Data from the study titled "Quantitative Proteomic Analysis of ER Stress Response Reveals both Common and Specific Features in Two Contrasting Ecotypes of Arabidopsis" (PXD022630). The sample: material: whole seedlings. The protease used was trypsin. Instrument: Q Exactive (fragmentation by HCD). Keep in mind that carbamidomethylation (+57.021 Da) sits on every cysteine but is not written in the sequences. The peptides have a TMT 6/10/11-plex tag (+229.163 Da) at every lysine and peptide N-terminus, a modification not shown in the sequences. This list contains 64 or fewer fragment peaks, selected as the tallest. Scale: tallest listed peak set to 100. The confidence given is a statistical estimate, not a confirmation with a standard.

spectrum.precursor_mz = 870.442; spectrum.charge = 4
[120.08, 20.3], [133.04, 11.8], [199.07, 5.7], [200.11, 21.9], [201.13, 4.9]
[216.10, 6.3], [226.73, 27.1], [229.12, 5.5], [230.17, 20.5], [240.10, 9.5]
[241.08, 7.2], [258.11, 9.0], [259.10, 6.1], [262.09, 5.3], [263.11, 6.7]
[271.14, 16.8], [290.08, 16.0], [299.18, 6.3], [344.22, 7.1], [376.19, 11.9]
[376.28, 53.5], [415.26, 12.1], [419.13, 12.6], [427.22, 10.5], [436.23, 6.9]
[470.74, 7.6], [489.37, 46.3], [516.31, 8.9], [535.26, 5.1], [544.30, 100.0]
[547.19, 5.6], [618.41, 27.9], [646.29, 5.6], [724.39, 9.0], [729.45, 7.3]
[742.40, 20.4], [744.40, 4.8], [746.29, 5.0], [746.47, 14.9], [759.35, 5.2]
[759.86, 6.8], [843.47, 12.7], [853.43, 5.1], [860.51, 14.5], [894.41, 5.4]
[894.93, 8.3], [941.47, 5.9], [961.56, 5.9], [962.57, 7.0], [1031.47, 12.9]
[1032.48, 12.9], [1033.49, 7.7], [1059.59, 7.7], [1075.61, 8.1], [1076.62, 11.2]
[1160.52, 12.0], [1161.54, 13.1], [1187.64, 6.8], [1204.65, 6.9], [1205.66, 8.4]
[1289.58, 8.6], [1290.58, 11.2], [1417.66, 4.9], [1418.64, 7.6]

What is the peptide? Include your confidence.
* NAEPTECEEQVAQALFDLENTNQELK | 99%

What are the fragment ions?
120.08 (immonium F), 133.04 (immonium C(cam)), 200.11 (int AQ), 201.13 (int DL-CO), 216.10 (int NT), 229.12 (int DL), 230.17 (tag ion), 240.10 (int EQ-H2O), 241.08 (int EE-H2O), 258.11 (int EQ), 259.10 (int EE), 262.09 (int EC-CO), 263.11 (int FD), 271.14 (int AQA), 290.08 (int EC), 299.18 (int QVA), 344.22 (b1), 376.19 (int LFD), 376.28 (y1), 415.26 (b2), 419.13 (int ECE), 489.37 (y2), 516.31 (a3), 544.30 (b3), 547.19 (int CEEQ), 618.41 (y3), 724.39 (b5-H2O), 729.45 (y4-NH3), 742.40 (b5), 746.47 (y4), 853.43 (b6-H2O), 860.51 (y5), 961.56 (y6), 962.57 (y6 M+1), 1031.47 (b7), 1032.48 (b7 M+1), 1033.49 (b7 M+2), 1075.61 (y7), 1160.52 (b8), 1161.54 (b8 M+1), 1187.64 (y8-NH3), 1204.65 (y8), 1205.66 (y8 M+1), 1289.58 (b9), 1290.58 (b9 M+1)

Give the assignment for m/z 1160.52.
What appears at m/z 1160.52 is b8, namely the first 8 residues (NAEPTECE), charge 1+.

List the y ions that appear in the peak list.
y1, y2, y3, y4, y5, y6, y7 and y8.